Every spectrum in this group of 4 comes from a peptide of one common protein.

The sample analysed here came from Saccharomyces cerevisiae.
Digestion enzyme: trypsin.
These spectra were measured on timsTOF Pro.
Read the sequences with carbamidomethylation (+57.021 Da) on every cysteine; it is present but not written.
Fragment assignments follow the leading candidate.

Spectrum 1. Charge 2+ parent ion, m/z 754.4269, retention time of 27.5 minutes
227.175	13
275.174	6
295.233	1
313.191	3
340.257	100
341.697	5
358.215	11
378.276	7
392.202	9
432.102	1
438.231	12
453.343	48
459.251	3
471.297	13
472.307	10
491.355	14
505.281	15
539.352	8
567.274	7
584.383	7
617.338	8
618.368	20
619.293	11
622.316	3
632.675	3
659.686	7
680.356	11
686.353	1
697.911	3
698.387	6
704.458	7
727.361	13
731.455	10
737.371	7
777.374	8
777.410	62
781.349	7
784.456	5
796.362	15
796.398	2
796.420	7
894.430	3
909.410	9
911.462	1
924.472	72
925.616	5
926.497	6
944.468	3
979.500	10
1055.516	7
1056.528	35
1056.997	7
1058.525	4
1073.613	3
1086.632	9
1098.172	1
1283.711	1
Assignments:
275.174: y2+ +QK
438.231: y3+ +Y
567.274: y4+ +E
680.356: y5+ +L
777.410: y6+ +P
924.472: y7+ +F
1055.516: y8+ +M
227.175: b2+ +IL
340.257: b3+ +L
453.343: b4+ +I
584.383: b5+ +M
731.455: b6+ +F
358.215: int(LIM)
471.297: int(LLIM)
505.281: int(LIMF)
Top hit: ILLIMFPLEYQK
Posterior probability: 0.90
Competing matches: none found

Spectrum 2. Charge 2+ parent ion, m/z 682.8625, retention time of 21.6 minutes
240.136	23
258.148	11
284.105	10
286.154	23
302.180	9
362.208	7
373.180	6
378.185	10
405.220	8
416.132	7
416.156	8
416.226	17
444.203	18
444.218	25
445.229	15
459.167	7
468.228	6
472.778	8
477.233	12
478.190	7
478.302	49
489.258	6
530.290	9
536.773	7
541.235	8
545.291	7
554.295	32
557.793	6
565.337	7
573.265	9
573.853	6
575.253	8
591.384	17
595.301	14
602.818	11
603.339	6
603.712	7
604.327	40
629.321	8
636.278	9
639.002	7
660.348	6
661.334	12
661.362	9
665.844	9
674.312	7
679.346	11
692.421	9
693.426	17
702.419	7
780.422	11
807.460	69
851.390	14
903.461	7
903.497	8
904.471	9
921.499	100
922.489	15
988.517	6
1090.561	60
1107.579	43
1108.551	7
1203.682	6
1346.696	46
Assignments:
478.302: y4+
591.384: y5+ +L
692.421: y6+ +T
807.460: y7+ +D
921.499: y8+ +N
1107.579: y9+ +W
554.295: y9++
258.148: b3+ +ASV
444.218: b4+ +W
903.497: y8-H2O+
904.471: y8-NH3+
1090.561: y9-NH3+
545.291: y9-H2O++
240.136: b3-H2O+
541.235: b5-NH3+
416.226: a4+
286.154: int(VW)
362.208: int(TLF)
416.156: int(WND)
477.233: int(DTLF)
Top hit: ASVWNDTLFLAK
Posterior probability: 0.99
Competing matches: none found

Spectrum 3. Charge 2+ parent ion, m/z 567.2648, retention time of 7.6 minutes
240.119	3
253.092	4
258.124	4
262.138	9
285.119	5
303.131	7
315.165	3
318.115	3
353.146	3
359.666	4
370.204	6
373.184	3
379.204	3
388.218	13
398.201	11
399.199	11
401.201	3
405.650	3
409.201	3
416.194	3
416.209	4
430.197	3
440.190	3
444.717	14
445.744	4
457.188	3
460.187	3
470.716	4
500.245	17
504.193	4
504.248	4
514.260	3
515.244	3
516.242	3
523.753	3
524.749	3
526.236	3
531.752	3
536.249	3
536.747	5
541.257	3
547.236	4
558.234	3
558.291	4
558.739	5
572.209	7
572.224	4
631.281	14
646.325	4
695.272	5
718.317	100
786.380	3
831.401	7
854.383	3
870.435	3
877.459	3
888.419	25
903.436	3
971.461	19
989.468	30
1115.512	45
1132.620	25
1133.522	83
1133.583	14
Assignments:
262.138: y2+ +DK
399.199: y3+ +H
500.245: y4+ +T
631.281: y5+ +M
718.317: y6+ +S
359.666: y6++
831.401: y7+ +I
888.419: y8+ +G
444.717: y8++
989.468: y9+ +T
523.753: y10++ +G
303.131: b4+
416.209: b5+ +I
971.461: y9-H2O+
515.244: y10-NH3++
285.119: b4-H2O+
398.201: b5-H2O+
854.383: b9-H2O+
388.218: a5+
1133.522: parent+
253.092: int(HD)
457.188: int(SMTH)
Top hit: SGTGISMTHDK
Posterior probability: 0.99
Competing matches: none found

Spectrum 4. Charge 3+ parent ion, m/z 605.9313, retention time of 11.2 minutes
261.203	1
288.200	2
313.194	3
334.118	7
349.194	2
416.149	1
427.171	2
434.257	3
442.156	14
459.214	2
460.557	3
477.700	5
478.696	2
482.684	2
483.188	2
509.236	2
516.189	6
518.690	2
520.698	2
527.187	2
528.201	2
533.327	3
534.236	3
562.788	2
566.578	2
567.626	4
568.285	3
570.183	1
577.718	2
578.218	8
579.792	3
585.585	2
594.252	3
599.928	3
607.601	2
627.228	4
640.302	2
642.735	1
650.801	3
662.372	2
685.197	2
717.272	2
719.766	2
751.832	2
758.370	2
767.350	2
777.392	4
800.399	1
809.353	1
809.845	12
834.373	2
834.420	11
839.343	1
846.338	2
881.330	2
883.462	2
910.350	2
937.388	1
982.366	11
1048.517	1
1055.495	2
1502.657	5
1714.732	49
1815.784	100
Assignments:
434.257: y4+
533.327: y5+ +V
662.372: y6+ +E
777.392: y7+ +D
834.420: y8+ +G
1048.517: y10+ +DV
650.801: y12++ +HD
1502.657: y14+ +SD
751.832: y14++
809.353: y15++ +D
1714.732: y16+ +P
516.189: b5+
442.156: b8++ +HDD
982.366: b9+ +V
577.718: b11++ +GD
482.684: b9-H2O++
599.928: parent-H2O+++
1815.784: parent+
483.188: b9-H2O++ isotope
Top hit: TPDSDHDDVGDEVSSIK
Posterior probability: 0.99
Competing matches: none found

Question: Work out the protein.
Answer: 1-phosphatidylinositol 3-phosphate 5-kinase FAB1 (FAB1, P34756).